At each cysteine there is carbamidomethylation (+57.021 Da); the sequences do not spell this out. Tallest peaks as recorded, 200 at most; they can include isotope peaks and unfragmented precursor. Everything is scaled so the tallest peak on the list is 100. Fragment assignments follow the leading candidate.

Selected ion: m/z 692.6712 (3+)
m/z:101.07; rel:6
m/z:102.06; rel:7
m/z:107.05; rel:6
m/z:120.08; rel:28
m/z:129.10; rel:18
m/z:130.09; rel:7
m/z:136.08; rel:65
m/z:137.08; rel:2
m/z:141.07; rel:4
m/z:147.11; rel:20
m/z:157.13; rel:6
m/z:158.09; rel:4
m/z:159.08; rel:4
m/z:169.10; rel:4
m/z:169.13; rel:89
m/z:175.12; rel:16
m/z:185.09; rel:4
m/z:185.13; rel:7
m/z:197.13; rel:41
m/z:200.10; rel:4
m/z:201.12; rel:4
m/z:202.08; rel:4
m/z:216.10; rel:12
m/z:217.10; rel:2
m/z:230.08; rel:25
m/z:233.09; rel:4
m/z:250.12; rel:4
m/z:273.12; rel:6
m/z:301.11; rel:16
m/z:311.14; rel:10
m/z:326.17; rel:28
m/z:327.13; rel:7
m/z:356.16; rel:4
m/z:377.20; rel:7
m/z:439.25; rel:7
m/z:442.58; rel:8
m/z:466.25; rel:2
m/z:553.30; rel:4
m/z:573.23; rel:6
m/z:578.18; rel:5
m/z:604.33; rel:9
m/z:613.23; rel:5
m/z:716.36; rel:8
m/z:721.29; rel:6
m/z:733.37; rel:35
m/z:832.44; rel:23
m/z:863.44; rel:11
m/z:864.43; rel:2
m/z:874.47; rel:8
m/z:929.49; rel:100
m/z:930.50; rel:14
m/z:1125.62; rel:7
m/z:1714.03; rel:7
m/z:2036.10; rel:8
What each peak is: y1 at 147.11; y3 at 377.20; y5 at 604.33; y6 at 733.37; y7 at 832.44; y8 at 929.49; y10 at 1125.62; b2 at 230.08; b3 at 301.11; b6 at 573.23; y1-H2O at 129.10; y1-NH3 at 130.09; a2 at 202.08; a3 at 273.12; int. TG-H2O at 141.07; int. TG at 159.08; int. AP at 169.10; int. PV-CO at 169.13; int. PV at 197.13; int. NT at 216.10; int. PVE at 326.17; int. PVEL at 439.25; immonium E at 102.06; immonium Y at 136.08; immonium Y iso1 at 137.08; int. NT iso1 at 217.10; y8 iso1 at 930.50
Peptide matches:
1) NDAGNTGYSAPVPVELNTEK 99%
Mods: none; Molecular formula: C88H138N24O34; Calculated mass: 2074.9807 Da; Precursor error: +5.3 ppm; Intensity explained: 75%; Bonds covered: 10 of 19; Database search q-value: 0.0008; From protein: OmpA-like domain-containing protein (HMPREF9195_00885, A0AA87NSX2); Position in protein: 776-795; Measured neutral mass: 2074.992 Da

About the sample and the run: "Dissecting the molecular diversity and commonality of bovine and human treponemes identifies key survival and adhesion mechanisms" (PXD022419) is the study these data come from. Sample details: organism: Treponema sp. T19; material: cell pellet. The proteins were cleaved with trypsin. Tandem mass spectra were obtained on Q Exactive.